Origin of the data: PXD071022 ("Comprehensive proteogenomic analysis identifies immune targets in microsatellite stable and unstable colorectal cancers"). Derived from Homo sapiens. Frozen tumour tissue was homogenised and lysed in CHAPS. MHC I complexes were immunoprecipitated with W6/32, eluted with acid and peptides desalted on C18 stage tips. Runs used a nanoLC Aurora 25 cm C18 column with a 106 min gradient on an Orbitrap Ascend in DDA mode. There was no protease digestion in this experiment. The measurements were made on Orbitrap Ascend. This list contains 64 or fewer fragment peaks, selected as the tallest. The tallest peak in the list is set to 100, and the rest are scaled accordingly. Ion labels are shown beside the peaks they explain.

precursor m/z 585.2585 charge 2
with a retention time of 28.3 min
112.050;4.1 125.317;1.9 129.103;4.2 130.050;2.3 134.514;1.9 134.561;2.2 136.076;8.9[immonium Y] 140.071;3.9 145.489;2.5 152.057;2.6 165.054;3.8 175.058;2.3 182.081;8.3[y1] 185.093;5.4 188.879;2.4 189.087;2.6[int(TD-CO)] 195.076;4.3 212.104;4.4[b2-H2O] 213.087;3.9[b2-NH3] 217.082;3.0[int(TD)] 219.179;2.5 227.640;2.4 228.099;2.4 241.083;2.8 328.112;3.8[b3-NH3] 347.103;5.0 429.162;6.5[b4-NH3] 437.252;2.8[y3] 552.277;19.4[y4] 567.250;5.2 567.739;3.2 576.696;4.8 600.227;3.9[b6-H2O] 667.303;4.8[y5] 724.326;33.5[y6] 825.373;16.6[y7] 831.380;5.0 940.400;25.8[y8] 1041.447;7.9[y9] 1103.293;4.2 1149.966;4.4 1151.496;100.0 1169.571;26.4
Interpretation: QTDTGDDRVY
Confidence: firm
Elemental formula: C47H72N14O21
Calculated monoisotopic mass: 1168.4996 Da
Precursor mass error: +2.4 ppm
Explained intensity: 42%
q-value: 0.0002
From protein: DNA-dependent protein kinase catalytic subunit (PRKDC, P78527)
Residues: 399-408
Organism: Homo sapiens
Observed mass: 1168.502 Da